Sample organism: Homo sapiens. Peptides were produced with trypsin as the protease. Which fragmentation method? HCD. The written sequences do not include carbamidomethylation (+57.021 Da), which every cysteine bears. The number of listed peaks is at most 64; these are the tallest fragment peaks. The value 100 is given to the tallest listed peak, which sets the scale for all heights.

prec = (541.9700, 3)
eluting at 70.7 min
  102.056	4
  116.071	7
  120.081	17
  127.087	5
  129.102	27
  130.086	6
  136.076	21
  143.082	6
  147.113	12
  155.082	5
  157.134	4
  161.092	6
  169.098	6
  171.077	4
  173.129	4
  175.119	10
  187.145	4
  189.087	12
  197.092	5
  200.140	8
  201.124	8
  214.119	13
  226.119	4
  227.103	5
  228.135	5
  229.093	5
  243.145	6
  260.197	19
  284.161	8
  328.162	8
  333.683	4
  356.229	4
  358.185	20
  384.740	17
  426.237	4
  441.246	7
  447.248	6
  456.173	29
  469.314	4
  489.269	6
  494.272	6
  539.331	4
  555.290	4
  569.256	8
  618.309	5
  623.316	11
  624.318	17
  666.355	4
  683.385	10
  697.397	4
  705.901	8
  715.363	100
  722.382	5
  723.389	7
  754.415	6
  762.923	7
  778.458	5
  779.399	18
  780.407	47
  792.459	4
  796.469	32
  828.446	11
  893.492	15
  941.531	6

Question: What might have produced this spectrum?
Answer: VNNINKIIPENDIK (very likely, 90%)

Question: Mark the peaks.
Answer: 715.363 -> y(6), 796.469 -> b(7), 456.173 -> int(PEND), 129.102 -> y(1)-18, 358.185 -> y(6)^2, 260.197 -> y(2), 214.119 -> b(2), 147.113 -> y(1), 828.446 -> y(7), 683.385 -> b(6), 328.162 -> b(3), 705.901 -> y(12)^2, 569.256 -> int(PENDI), 200.140 -> int(NI-28), 762.923 -> y(13)^2, 441.246 -> b(4), 130.086 -> y(1)-17, 754.415 -> y(13)-17^2, 489.269 -> y(4), 941.531 -> y(8), 243.145 -> int(NK), 778.458 -> b(7)-18, 227.103 -> int(PE), 197.092 -> b(2)-17, 229.093 -> int(NN), 618.309 -> y(5), 228.135 -> int(NI), 469.314 -> int(INKI), 555.290 -> b(5), 333.683 -> b(6)-17^2, 666.355 -> b(6)-17, 356.229 -> int(INK), 102.056 -> imm(E)